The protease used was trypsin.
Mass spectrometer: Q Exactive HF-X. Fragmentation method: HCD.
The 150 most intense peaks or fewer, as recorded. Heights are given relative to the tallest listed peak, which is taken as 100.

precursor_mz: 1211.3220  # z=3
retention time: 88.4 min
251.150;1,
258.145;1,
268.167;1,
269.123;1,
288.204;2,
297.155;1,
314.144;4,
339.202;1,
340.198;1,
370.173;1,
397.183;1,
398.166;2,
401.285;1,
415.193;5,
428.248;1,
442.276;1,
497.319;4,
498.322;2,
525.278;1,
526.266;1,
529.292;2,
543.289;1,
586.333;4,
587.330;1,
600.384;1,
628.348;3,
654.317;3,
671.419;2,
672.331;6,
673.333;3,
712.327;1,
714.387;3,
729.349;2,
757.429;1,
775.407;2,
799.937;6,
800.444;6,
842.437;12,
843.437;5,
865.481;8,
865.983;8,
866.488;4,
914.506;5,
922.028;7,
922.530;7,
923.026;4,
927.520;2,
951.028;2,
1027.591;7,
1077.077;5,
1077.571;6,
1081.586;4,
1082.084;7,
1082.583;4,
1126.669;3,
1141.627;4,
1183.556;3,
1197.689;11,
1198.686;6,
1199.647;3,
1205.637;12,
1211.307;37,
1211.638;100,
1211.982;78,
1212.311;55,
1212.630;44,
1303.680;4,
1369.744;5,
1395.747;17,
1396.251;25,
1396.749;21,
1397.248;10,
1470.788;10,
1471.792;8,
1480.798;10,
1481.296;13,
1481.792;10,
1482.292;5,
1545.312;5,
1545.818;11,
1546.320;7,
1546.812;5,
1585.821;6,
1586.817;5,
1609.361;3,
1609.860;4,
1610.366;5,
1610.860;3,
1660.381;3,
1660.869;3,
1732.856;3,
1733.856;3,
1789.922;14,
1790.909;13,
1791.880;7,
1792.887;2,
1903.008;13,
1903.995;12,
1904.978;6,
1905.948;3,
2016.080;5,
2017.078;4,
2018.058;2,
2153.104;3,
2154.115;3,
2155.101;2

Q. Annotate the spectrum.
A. 288.204 y2 +LR, 401.285 y3 +I, 600.384 y5 +AQ, 671.419 y6 +A, 914.506 y8 +NE, 1027.591 y9 +L, 1126.669 y10 +V, 1197.689 y11 +A, 1369.744 y13 +GD, 1470.788 y14 +T, 1585.821 y15 +D, 1732.856 y16 +F, 1789.922 y17 +G, 1903.008 y18 +L, 2016.080 y19 +I, 2153.104 y20 +H, 1077.077 y20^2+, 1205.637 y22^2+ +EK, 1395.747 y26^2+, 1480.798 y28^2+ +GL, 1545.312 y29^2+ +E, 1609.361 y30^2+ +K, 314.144 b3 +ANQ, 415.193 b4 +T, 543.289 b5 +K, 672.331 b6 +E, 729.349 b7 +G, 842.437 b8 +L, 865.481 b16^2+, 922.028 b17^2+ +L, 1081.586 b20^2+ +GFD, 397.183 b4-H2O, 398.166 b4-NH3, 525.278 b5-H2O, 526.266 b5-NH3, 654.317 b6-H2O, 712.327 b7-NH3, 799.937 b15-H2O^2+, 251.150 internal HI, 258.145 internal KE, 268.167 internal GLP, 428.248 internal KEGL, 673.333 b6 13C, 800.444 b15-H2O^2+ 13C, 843.437 b8 13C, 865.983 b16^2+ 13C, 866.488 b16^2+ 13C2, 922.530 b17^2+ 13C, 923.026 b17^2+ 13C2, 1077.571 y20^2+ 13C, 1082.084 b20^2+ 13C, 1082.583 b20^2+ 13C2, 1198.686 y11 13C, 1396.251 y26^2+ 13C, 1396.749 y26^2+ 13C2, 1397.248 y26^2+ 13C3, 1471.792 y14 13C, 1481.296 y28^2+ 13C, 1481.792 y28^2+ 13C2, 1482.292 y28^2+ 13C3, 1545.818 y29^2+ 13C, 1546.320 y29^2+ 13C2, 1546.812 y29^2+ 13C3, 1586.817 y15 13C, 1609.860 y30^2+ 13C, 1610.366 y30^2+ 13C2, 1610.860 y30^2+ 13C3, 1733.856 y16 13C, 2017.078 y19 13C, 2154.115 y20 13C, 2155.101 y20 13C2

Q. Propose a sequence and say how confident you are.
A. {"ANQTKEGLPVALEKHILGFDTGDAVLNEAAQILR": "99%"}

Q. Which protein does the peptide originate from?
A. RNA transcription, translation and transport factor protein (RTRAF, Q9CQE8), residues 172 to 205.

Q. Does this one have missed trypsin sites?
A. Cleavage was missed after K5 and K14, for a total of 2.

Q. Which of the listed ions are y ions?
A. y2, y3, y5, y6, y8, y9, y10, y11, y13, y14, y15, y16, y17, y18, y19, y20, y22, y26, y28, y29 and y30.